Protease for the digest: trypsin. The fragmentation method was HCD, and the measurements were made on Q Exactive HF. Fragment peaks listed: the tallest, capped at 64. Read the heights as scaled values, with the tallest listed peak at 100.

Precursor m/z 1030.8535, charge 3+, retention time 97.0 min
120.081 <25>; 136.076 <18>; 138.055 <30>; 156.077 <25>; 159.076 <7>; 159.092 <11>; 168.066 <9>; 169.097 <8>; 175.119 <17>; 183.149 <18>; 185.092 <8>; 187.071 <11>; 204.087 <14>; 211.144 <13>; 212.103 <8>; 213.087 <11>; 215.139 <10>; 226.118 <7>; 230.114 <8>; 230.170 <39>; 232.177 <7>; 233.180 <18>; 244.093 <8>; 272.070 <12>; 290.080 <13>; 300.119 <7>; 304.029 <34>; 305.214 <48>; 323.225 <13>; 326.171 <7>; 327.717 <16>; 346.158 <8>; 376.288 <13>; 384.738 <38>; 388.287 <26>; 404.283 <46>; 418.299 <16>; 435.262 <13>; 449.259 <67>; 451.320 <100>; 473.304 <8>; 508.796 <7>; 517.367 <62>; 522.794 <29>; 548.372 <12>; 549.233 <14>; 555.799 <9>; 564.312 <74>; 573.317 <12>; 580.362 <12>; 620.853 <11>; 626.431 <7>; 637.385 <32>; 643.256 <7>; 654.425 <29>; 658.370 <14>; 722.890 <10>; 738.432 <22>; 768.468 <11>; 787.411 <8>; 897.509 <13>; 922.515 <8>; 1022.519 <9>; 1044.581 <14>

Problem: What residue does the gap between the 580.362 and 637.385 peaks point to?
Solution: The gap equals 57.023 and corresponds to glycine (G), which has a residue mass of 57.021.

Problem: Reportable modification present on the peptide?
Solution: Yes. Present: a TMTpro tag on the N-terminus, carbamidomethylation on C12, oxidation on M17 and a TMTpro tag on K21.

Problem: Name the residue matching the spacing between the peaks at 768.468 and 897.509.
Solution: Observed 129.041, residue mass 129.043, matched to glutamate (E).

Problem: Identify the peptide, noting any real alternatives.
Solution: [TMTpro]-VIHNEFTLGEEC[Carbamidomethyl]ELETM[Oxidation]TGEK[TMTpro]
Probability correct: 0.90

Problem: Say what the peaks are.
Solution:
- 120.081: F immonium
- 159.076: internal TG
- 187.071: internal GE
- 215.139: internal TL
- 244.093: internal NE
- 272.070: internal EC[Carbamidomethyl]-18
- 290.080: internal EC[Carbamidomethyl]
- 305.214: tag ion
- 327.717: b3(2+)
- 376.288: a1
- 384.738: b4(2+)
- 404.283: b1
- 449.259: b5(2+)
- 451.320: y1
- 517.367: b2
- 522.794: b6(2+)
- 564.312: b7-18(2+)
- 573.317: b7(2+)
- 580.362: y2
- 620.853: b8-18(2+)
- 626.431: a3
- 637.385: y3
- 654.425: b3
- 658.370: b9(2+)
- 722.890: b10(2+)
- 738.432: y4
- 768.468: b4
- 787.411: b11(2+)
- 897.509: b5
- 922.515: y6-64
- 1044.581: b6

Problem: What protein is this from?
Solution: Fatty acid-binding protein, liver (Fabp1, P02692), residues 58 to 78.

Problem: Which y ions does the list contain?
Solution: y1, y2, y3 and y4.

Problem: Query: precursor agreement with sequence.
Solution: Theoretical m/z 1030.8467; mass error +6.6 ppm.